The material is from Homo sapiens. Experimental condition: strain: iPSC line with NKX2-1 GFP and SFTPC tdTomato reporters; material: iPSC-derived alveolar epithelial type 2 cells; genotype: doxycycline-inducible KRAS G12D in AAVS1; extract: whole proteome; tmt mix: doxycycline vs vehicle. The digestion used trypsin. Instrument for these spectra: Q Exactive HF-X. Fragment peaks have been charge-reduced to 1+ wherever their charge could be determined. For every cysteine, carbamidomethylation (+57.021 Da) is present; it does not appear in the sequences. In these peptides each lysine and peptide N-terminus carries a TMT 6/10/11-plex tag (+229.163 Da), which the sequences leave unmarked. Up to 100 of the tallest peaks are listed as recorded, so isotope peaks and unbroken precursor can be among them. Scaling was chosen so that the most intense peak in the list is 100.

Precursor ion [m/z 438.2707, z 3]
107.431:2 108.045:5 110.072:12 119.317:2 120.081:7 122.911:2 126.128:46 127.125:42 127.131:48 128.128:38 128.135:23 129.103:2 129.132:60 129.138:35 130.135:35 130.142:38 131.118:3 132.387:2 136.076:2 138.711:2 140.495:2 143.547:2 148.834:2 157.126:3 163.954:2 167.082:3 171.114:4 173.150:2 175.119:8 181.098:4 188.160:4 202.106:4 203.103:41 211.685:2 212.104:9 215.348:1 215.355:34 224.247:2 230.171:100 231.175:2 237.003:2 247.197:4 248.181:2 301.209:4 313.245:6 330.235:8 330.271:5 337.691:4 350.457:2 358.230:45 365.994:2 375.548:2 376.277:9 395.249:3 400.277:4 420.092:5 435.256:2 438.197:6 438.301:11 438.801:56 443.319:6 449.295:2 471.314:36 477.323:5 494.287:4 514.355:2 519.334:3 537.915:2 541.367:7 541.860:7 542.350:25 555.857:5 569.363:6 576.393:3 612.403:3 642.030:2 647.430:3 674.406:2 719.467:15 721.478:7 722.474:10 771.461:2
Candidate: QLAPNKPS
Reliability: 95%
Calculated monoisotopic mass: 1311.7916 Da | Precursor error: -1.0 ppm | Explained intensity: 66% | Bond coverage: 5 of 7 | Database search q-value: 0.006 | Source protein: Rho-associated protein kinase 2 (ROCK2, O75116) | Position in protein: 1381-1388 | Measured neutral mass: 1311.790 Da | Residues the ladder does not order: N5-K6, P7-S8
Peak assignments: 126.128 tag reporter, 127.125 tag reporter, 127.131 tag reporter, 128.128 tag reporter, 128.135 tag reporter, 129.132 tag reporter, 129.138 tag reporter, 130.135 tag reporter, 130.142 tag reporter, 203.103 y(2), 230.171 cleaved tag, 231.175 cleaved tag 13C, 330.235 a(1), 358.230 b(1), 443.319 a(2), 471.314 b(2), 514.355 a(3), 542.350 b(3), 555.857 b(6)²⁺, 569.363 int PNK, 674.406 y(4), 771.461 y(5)